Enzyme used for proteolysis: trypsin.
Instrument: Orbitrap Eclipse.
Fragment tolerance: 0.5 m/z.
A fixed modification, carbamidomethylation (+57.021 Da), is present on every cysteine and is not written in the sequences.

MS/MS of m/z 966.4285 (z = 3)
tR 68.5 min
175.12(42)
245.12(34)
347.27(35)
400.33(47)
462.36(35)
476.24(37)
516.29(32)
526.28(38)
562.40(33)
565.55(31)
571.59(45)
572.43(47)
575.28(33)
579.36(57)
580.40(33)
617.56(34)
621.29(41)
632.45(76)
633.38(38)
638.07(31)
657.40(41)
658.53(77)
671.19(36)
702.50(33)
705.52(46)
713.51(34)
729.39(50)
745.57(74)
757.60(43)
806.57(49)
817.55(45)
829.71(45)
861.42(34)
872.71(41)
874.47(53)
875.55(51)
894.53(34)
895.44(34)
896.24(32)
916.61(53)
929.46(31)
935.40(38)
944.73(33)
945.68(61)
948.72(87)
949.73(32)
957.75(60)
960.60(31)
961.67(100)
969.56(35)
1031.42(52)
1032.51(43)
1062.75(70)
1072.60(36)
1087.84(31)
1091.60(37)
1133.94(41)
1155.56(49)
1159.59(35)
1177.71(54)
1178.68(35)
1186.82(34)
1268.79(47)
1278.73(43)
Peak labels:
* 347.27 = y3 +TVK
* 476.24 = y4 +E
* 632.45 = y6 +GV
* 745.57 = y7 +I
* 874.47 = y8 +E
* 961.67 = y9 +S
* 1062.75 = y10 +T
* 1177.71 = y11 +D
* 1278.73 = y12 +T
* 245.12 = b2 +DE
* 729.39 = b6
* 1159.59 = b9 +WDE
* 638.07 = b10++ +D
* 702.50 = b11++ +E
* 633.38 = y6 isotope
* 1178.68 = y11 isotope
Peptide matches:
* DENEKIWDEDEESTDTSEIGVETVK (confidence 99%)
Elemental formula: C120H185N29O54
Residues the ladder does not order: D1-E2, N3-I6, W7-E9, E12-S13, G20-V21, T23-K25